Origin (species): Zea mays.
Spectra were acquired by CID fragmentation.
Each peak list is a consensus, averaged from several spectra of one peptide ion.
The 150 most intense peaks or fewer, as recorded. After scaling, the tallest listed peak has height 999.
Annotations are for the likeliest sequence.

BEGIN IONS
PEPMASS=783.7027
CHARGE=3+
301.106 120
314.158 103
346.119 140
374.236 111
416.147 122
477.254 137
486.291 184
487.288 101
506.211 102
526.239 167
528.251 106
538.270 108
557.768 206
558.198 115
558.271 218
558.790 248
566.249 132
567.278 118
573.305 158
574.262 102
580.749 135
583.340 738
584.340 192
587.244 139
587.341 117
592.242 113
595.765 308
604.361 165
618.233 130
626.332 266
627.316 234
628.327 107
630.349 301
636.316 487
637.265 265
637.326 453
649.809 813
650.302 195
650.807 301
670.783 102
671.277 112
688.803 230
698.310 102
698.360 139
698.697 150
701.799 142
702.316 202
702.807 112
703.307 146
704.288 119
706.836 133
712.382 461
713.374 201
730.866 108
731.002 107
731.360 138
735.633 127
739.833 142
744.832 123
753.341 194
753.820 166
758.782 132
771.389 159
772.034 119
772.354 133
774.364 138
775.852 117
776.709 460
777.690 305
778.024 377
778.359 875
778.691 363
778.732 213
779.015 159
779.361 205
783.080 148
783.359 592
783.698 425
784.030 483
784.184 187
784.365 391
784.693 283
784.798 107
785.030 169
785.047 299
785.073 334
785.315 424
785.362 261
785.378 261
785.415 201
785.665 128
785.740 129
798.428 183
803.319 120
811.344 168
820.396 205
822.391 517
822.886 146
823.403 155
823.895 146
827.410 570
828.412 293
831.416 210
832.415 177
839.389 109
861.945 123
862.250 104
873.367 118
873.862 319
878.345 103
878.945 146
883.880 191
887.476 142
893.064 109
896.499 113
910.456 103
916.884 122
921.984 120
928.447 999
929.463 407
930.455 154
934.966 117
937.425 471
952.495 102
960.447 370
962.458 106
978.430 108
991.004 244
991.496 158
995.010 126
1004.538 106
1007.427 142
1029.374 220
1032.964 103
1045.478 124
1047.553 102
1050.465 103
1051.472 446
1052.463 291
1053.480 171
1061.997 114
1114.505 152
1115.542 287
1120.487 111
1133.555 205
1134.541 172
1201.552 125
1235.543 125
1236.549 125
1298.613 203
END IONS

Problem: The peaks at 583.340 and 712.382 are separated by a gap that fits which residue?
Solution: The spacing comes out at 129.042. That corresponds to glutamate (E), residue mass 129.043.

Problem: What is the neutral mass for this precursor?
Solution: The value is 2348.086 Da, the product of (m/z − 1.00728) and 3.

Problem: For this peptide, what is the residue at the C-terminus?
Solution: Residue: lysine (K).

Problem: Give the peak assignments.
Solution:
486.29,y4
583.34,y5 +P
712.38,y6 +E
827.41,y7 +D
928.45,y8 +T
1114.51,y9 +W
557.77,y9(2+)
1201.55,y10 +S
1298.61,y11 +P
649.81,y11(2+)
706.84,y12(2+) +N
636.32,b5
822.39,b6 +W
937.43,b7 +D
1051.47,b8 +N
526.24,b8(2+)
1235.54,b10 +PS
883.88,b14(2+)
1045.48,b17(2+) +PPE
910.46,y8-H2O
698.31,y12-NH3(2+)
566.25,b9-NH3(2+)
702.32,b11-H2O(2+)
753.34,b12-NH3(2+)
777.69,prec-H2O(3+)
783.70,prec(3+)
346.12,internal TDE
416.15,internal WDN
587.24,internal PSWTD
487.29,y4 iso1
558.27,y9(2+) iso1
584.34,y5 iso1
650.30,y11(2+) iso1
650.81,y11(2+) iso2
702.81,b11-H2O(2+) iso1
703.31,b11-H2O(2+) iso2
713.37,y6 iso1
778.02,prec-H2O(3+) iso1
778.36,prec-H2O(3+) iso2
778.69,prec-H2O(3+) iso3
784.03,prec(3+) iso1
784.37,prec(3+) iso2
784.69,prec(3+) iso3
823.40,b6 iso1
828.41,y7 iso1
929.46,y8 iso1
930.46,y8 iso2
1052.46,b8 iso1
1053.48,b8 iso2
1236.55,b10 iso1

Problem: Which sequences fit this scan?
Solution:
1. HLQAWWDNPSWTDEPPEIK (confidence 0.99)